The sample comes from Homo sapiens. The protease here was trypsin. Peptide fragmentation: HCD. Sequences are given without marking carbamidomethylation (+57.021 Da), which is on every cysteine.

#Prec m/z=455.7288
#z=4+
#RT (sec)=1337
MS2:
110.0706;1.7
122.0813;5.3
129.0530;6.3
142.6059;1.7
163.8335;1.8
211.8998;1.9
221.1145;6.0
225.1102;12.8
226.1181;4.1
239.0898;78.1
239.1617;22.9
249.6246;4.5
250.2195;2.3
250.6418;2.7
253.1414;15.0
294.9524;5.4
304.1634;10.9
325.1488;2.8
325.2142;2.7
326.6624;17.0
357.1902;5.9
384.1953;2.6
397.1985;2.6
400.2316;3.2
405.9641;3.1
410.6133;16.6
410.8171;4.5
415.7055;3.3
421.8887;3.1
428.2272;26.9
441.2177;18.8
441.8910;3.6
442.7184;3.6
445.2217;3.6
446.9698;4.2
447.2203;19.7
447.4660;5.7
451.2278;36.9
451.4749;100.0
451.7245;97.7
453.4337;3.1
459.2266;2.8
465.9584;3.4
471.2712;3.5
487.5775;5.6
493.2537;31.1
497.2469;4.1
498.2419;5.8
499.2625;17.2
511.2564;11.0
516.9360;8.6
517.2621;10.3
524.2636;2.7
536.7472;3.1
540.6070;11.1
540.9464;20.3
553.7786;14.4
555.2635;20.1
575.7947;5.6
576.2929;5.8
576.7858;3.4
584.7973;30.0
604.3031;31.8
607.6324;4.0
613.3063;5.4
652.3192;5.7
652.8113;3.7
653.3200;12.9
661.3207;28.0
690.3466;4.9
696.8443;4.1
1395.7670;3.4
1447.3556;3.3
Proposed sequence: REAAANTNRPSPGGHER (secure, 99%)
Elemental formula: C72H118N30O26
Theoretical neutral mass: 1818.8834 Da
Share of listed intensity explained: 59%
Cleavages seen: 10 of 16
Taxon: Homo sapiens
Stretches of unproven order: R1-A3, N8-S11, E16-R17
Ion assignments:
110.0706	H immonium
221.1145	y3 2+
249.6246	y4 2+
304.1634	y2
326.6624	y6 2+
357.1902	b3
400.2316	a4
428.2272	b4
441.2177	y3
451.2278	p-H2O 4+
451.4749	p-NH3 4+
451.7245	p-NH3 4+ iso1
471.2712	a5
498.2419	y4
499.2625	b5
553.7786	y10 2+
555.2635	y5
575.7947	b11-H2O 2+
576.2929	b11-H2O 2+ iso1
584.7973	b11 2+
604.3031	y11 2+
613.3063	b6
652.3192	y6
652.8113	y12-NH3 2+
653.3200	b13-NH3 2+
661.3207	y12 2+
690.3466	b14 2+
696.8443	y13 2+